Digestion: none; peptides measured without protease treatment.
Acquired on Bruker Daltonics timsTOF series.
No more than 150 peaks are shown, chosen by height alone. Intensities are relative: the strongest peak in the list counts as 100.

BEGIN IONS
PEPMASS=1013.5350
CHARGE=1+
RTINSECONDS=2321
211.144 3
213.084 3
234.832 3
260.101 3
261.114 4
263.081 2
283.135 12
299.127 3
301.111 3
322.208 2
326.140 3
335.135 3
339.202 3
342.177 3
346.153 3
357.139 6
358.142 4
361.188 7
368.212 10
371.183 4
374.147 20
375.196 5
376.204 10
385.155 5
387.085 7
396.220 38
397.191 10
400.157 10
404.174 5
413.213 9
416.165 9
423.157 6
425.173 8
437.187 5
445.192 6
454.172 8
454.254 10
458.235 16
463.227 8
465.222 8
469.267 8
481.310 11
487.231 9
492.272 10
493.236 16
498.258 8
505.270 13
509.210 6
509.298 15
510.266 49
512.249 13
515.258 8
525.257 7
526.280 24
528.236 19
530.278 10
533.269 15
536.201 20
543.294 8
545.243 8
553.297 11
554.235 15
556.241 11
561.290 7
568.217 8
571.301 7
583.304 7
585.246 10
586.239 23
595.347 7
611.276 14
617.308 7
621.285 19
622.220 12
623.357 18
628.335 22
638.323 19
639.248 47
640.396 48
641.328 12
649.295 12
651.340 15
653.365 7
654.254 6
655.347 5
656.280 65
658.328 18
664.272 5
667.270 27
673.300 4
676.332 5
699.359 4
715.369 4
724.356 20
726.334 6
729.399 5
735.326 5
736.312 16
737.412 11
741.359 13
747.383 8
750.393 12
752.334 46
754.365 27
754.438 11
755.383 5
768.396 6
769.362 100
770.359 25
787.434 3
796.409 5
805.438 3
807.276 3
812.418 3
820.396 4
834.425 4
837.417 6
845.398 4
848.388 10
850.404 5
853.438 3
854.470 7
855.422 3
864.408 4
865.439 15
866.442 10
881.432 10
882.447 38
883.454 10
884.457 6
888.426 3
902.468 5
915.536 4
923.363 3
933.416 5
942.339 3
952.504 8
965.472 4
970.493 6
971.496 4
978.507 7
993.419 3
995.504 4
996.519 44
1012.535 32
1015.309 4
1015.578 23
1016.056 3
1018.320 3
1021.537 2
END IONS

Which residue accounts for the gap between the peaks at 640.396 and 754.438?
Observed difference: 114.042. Matching residue: asparagine (N). Residue mass: 114.043.

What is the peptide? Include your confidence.
MQNPNAIIL
Confidence: 0.99
Also possible: none close

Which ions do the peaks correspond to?
b7 at 769.362 | b6 at 656.280 | y6 at 640.396 | b6-NH3 at 639.248 | b7-NH3 at 752.334 | prec-NH3 at 996.519 | internal PNAI at 396.220 | b8 at 882.447 | b7 M+1 at 770.359 | b3 at 374.147 | internal PNAII at 509.298 | a7 at 741.359 | internal PNA at 283.135 | y7-NH3 at 737.412 | y7 at 754.438 | b5 at 585.246 | b8 M+1 at 883.454 | b5-NH3 at 568.217 | b4-NH3 at 454.172 | b8 M+2 at 884.457 | internal NPN at 326.140 | b2 at 260.101 | a3 at 346.153